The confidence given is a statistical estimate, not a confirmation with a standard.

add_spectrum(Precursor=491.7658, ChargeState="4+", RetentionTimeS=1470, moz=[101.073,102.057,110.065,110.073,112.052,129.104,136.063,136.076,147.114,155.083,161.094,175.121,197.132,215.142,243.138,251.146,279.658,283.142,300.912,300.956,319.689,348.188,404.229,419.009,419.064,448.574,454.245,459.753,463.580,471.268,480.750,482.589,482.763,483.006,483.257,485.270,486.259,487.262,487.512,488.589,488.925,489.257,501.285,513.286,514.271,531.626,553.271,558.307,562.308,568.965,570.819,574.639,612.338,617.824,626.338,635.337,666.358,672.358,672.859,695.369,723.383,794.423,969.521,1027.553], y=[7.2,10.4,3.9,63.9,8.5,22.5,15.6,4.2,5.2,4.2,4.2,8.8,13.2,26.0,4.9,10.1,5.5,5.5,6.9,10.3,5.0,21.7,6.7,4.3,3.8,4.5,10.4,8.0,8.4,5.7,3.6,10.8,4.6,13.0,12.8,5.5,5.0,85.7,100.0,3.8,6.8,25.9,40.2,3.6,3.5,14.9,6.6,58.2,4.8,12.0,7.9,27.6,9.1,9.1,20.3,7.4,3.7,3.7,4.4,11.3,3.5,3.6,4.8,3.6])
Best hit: ELEKRPYAPGQHGPTQR
Certainty: very high
Next best: none
PTMs: none
Chemical formula: C85H134N28O26
Monoisotopic mass: 1963.0024 Da
Cleavages seen: 10 of 16
Taxon: Brochothrix thermosphacta
Residues the ladder does not order: R5-A8, P9-Q11, T15-Q16
Assigned peaks:
imm Q	101.073
a1+	102.057
imm H	110.073
imm Y	136.076
PG internal	155.083
y1+	175.121
a2+	215.142
b2+	243.138
y4++	251.146
y5++	279.658
PGQ internal	283.142
b5-H2O++	319.689
y6++	348.188
y3+	404.229
b4-NH3+	483.257
b8-H2O++	485.270
p-H2O++++	487.262
p-NH3++++	487.512
b13+++	488.589
y13+++	488.925
y9++	489.257
y4+	501.285
y14+++	531.626
y5+	558.307
b10-H2O++	562.308
y15+++	574.639
y16+++	612.338
b11-H2O++	626.338
b11++	635.337
y6+	695.369
b13-H2O++	723.383
b8-H2O+	969.521

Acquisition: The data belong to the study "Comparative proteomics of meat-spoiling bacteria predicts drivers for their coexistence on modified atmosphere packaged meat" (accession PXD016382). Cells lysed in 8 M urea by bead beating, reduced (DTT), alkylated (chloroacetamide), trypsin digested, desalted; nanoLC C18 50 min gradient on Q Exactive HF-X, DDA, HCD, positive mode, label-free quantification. Conditions of this sample: material: bacterial cells; medium: meat simulation medium; time: exponential growth phase. Enzyme: trypsin. Fragment spectra were generated by HCD and measured on Q Exactive HF-X.